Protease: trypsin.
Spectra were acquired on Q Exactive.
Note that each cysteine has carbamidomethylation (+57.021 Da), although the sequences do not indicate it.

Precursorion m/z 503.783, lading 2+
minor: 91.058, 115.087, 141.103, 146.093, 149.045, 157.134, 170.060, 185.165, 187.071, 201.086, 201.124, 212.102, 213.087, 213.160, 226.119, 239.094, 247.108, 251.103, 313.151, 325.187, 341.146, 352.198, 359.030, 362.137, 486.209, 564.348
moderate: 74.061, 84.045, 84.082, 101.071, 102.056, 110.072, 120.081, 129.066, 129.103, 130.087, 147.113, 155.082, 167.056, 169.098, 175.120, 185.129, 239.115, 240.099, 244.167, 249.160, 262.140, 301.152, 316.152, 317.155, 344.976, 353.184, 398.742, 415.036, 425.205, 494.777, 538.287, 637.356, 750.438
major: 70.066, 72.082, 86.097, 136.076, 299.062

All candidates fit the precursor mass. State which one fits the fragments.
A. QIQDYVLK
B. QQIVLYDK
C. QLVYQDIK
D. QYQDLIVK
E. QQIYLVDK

Chosen: B (QQIVLYDK).

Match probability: 99%
Fragment assignments: 86.097 Imm-L/I | 136.076 Imm-Y | 72.082 Imm-V | 147.113 y1 | 129.103 y1-H2O | 84.082 Imm-K-NH3 | 262.140 y2 | 425.205 y3 | 538.287 y4 | 84.045 Imm-Q-NH3 | 130.087 y1-NH3 | 240.099 b2-NH3 | 239.115 b2-H2O | 494.777 precursor-H2O^2 | 637.356 y5 | 101.071 a1 | 353.184 b3-NH3 | 750.438 y6 | 564.348 b5-H2O | 185.165 IV-CO internal | 213.160 IV internal | 352.198 b3-H2O